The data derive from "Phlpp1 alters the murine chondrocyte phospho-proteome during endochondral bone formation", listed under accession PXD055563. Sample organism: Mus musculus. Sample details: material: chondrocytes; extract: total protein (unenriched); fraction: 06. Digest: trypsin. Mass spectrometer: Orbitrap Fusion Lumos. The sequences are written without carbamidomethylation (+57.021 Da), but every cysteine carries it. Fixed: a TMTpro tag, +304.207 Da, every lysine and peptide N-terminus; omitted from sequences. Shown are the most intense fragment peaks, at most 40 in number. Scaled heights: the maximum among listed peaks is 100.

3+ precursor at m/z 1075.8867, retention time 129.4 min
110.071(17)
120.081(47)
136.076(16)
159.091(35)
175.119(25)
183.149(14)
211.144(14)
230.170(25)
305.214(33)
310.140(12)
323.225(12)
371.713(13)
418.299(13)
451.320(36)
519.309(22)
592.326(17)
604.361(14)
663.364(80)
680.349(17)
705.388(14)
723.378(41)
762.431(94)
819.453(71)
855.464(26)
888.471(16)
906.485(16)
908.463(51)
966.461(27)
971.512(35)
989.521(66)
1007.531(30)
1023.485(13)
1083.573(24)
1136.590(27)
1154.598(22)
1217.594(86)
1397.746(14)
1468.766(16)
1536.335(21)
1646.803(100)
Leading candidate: GTEAVGSTFLEAIPMSLPPDVEFNRPF (prob. 0.90)
Chemical formula: C141[13C]7H226N32[15N]2O44S | Explained intensity: 57% | Bond coverage: 11 of 26 | Taxon: Bos taurus | Cleavage: one end was not made by the enzyme | Order taken from the database: G1-E3, L10-L17, V21-E22, F23-F27
Ion assignments: 120.081 -> imm F, 183.149 -> internal IP-CO, 211.144 -> internal IP, 305.214 -> whole tag, 310.140 -> internal PPD, 592.326 -> b3+, 663.364 -> b4+, 680.349 -> y5+, 762.431 -> b5+, 819.453 -> b6+, 888.471 -> b7-H2O+, 906.485 -> b7+, 908.463 -> y7+, 989.521 -> b8-H2O+, 1007.531 -> b8+, 1023.485 -> y8+, 1136.590 -> b9-H2O+, 1154.598 -> b9+, 1217.594 -> y10+